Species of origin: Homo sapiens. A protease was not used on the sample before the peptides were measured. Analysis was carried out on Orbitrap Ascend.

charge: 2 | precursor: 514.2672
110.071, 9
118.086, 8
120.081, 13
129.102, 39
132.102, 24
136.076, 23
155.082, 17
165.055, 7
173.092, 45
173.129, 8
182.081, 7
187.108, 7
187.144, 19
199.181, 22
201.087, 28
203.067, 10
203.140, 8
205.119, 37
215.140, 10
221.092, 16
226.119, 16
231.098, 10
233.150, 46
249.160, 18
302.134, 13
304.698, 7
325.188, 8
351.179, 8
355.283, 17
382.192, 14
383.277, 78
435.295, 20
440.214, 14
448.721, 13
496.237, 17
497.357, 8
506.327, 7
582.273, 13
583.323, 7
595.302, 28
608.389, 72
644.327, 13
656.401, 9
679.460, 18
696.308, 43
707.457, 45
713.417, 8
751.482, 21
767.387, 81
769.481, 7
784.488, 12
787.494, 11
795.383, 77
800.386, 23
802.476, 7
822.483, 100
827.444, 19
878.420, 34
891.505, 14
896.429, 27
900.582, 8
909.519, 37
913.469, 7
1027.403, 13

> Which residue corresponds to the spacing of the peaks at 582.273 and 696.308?
Here the gap is 114.035, a match for asparagine (N) with its residue mass of 114.043.

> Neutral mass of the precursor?
Result 1026.520 Da; calc: (m/z − 1.00728) × 2.

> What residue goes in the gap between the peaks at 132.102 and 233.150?
It works out to 101.048, which fits threonine (T) (residue mass 101.048).

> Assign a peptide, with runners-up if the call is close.
AEMLHNVTL, probability 0.99

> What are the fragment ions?
imm. H (110.071), y1 (132.102), a2 (173.092), b2 (201.087), y2-H2O (215.140), y2 (233.150), int. HNV (351.179), int. MLH (382.192), b8 2+ (448.721), int. MLHN (496.237), b5 (582.273), y5 (583.323), b6 (696.308), a7 (767.387), b7 (795.383), y7 (827.444), b8-H2O (878.420), b8 (896.429)
Probable co-eluting peptide: RLLPQVDSV (2+, m/z 513.80): y1 (118.086), y2 (205.119), b3 (383.277), b5 (608.389), y6 (644.327), b6 (707.457), b7 (822.483), b8 (909.519)